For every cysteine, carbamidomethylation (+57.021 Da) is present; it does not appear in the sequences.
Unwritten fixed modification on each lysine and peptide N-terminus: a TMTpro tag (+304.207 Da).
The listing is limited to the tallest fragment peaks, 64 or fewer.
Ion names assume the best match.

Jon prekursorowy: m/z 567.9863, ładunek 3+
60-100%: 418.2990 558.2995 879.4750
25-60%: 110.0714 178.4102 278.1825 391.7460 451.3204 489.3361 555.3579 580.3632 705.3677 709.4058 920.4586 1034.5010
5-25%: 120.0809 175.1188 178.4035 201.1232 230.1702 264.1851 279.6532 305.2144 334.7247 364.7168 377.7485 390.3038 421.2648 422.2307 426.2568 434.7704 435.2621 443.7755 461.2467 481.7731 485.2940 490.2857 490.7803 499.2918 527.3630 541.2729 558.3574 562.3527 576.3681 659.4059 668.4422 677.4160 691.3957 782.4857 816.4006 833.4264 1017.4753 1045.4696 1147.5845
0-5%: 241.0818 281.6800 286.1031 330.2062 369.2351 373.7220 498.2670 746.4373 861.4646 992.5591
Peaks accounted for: y1+ +R at 175.1188, y4+ +GTQ at 461.2467, y5+ +P at 558.2995, y5++ at 279.6532, y6+ +F at 705.3677, y7+ +Q at 833.4264, y8+ +S at 920.4586, y9+ +N at 1034.5010, y10+ +L at 1147.5845, b1+ +I at 418.2990, b2+ +H at 555.3579, b2++ at 278.1825, b3+ +L at 668.4422, b3++ at 334.7247, b4+ +N at 782.4857, b4++ at 391.7460, b5++ +S at 435.2621, b6++ +Q at 499.2918, y5-NH3+ at 541.2729, y7-NH3+ at 816.4006, y9-NH3+ at 1017.4753, b5-H2O++ at 426.2568, b6-H2O++ at 490.2857, b6-NH3++ at 490.7803, a1+ at 390.3038, a2+ at 527.3630, imm H at 110.0714, imm F at 120.0809, tag ion at 305.2144
ID: IHLNSQFPGTQR
Estimated probability: 99%
Runners-up: none close
Chemical formula: C69[13C]7H121N21[15N]2O21; Precursor error: +5.2 ppm; Intensity explained: 59%; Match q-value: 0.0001; Species: Homo sapiens; Order not shown by the fragments: G9-Q11

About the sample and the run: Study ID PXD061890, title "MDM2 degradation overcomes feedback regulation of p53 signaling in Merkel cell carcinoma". In terms of species, the sample is from Homo sapiens. Digestion protease: trypsin. Instrument: Orbitrap Fusion Lumos, HCD.